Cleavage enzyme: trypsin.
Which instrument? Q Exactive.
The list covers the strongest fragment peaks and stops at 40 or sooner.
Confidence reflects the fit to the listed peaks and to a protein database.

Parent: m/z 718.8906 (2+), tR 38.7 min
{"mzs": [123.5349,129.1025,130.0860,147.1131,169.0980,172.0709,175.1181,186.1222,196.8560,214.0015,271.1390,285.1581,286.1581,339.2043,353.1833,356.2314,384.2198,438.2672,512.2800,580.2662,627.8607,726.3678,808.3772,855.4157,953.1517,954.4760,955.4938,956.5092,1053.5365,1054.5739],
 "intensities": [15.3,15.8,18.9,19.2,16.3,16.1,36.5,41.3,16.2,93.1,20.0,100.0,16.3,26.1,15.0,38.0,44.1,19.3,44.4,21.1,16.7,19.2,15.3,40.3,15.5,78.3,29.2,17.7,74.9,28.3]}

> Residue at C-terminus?
The residue is lysine (K).

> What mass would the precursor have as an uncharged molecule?
1435.767 Da, from (m/z − 1.00728) × 2.

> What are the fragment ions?
y1-H2O = 129.1025; y1-NH3 = 130.0860; y1 = 147.1131; int(GN) = 172.0709; int(GNV) = 271.1390; b3 = 285.1581; b4 = 384.2198; y4 = 512.2800; y6 = 726.3678; y7 = 855.4157; y8 = 954.4760; y9 = 1053.5365

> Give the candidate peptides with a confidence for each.
LGNVVVEVDHLDK
ID confidence: high

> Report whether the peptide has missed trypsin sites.
None present.

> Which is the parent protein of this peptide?
Energy-dependent translational throttle protein EttA (ettA, P9WQK3), residues 317 to 329.

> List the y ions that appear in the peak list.
y1, y4, y6, y7, y8 and y9.

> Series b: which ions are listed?
b3 and b4.